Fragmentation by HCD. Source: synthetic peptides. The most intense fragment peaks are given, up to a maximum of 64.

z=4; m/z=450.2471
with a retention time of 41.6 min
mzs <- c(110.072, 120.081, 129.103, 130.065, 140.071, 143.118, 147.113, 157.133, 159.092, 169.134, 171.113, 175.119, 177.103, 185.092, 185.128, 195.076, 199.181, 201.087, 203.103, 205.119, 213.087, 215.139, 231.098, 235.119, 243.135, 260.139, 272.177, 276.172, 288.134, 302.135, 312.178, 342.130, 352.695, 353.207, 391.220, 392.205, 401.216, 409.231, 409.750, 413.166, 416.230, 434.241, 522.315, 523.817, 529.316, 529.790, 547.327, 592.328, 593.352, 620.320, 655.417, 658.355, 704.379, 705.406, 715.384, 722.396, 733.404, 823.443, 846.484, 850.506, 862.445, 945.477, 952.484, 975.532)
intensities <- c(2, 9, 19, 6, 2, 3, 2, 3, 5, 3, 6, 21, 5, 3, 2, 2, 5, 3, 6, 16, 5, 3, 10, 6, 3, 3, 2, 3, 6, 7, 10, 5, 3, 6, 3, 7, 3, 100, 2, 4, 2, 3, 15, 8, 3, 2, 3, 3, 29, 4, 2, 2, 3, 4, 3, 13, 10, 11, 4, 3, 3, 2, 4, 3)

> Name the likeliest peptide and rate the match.
LGFKTWLETEALPHR
Reliability: very strong

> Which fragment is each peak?
y3 at 409.231; y5 at 593.352; y1 at 175.119; y3^2 at 205.119; y4 at 522.315; y6 at 722.396; y7 at 823.443; y2 at 312.178; b6 at 733.404; internal-ET at 231.098; imm F at 120.081; internal-TEA at 302.135; y3-NH3 at 392.205; internal-TW at 288.134; internal-ET-CO at 203.103; internal-PH at 235.119; b2 at 171.113; internal-ET-H2O at 213.087; imm W at 159.092; b7 at 846.484; a6 at 705.406; y8 at 952.484; internal-AL-CO at 157.133; a2 at 143.118; internal-FK at 276.172; b5-H2O at 529.316; internal-GFKT at 434.241; internal-LE at 243.135; b5 at 547.327; internal-EA at 201.087; internal-TW-CO at 260.139; y6-H2O at 704.379; y3-H2O at 391.220; y6-H2O^2 at 352.695; internal-LE-CO at 215.139; b8 at 975.532; internal-TWL at 401.216; internal-KTW at 416.230; internal-AL at 185.128; b9-H2O^2 at 529.790; imm H at 110.072

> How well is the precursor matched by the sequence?
Calculation gives m/z 450.2466, hence an error of +1.1 ppm.

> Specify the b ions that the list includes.
b2, b5, b6, b7 and b8.